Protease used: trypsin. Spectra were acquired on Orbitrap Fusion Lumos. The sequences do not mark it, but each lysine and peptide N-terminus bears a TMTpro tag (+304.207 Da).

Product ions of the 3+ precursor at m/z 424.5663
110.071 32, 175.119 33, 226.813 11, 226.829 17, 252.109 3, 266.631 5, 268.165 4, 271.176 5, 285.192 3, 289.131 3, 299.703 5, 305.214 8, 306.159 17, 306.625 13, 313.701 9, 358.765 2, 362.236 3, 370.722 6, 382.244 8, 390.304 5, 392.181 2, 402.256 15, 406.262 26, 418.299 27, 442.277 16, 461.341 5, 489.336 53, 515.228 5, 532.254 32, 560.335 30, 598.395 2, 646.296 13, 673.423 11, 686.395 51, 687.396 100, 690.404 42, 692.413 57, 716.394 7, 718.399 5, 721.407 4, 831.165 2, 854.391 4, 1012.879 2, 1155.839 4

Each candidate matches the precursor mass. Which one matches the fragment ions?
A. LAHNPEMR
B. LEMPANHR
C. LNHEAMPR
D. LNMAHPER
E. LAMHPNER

Selected: A, LAHNPEMR.

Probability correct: 99%
Peak identities:
- 489.336: b2
- 175.119: y1
- 110.071: H immonium
- 532.254: y4
- 418.299: b1
- 306.159: y2
- 646.296: y5
- 313.701: b3^2
- 305.214: cleaved tag
- 370.722: b4^2
- 266.631: y4^2
- 461.341: a2
- 390.304: a1
- 515.228: y4-17
- 854.391: y7
- 289.131: y2-17
- 392.181: y6^2
- 598.395: a3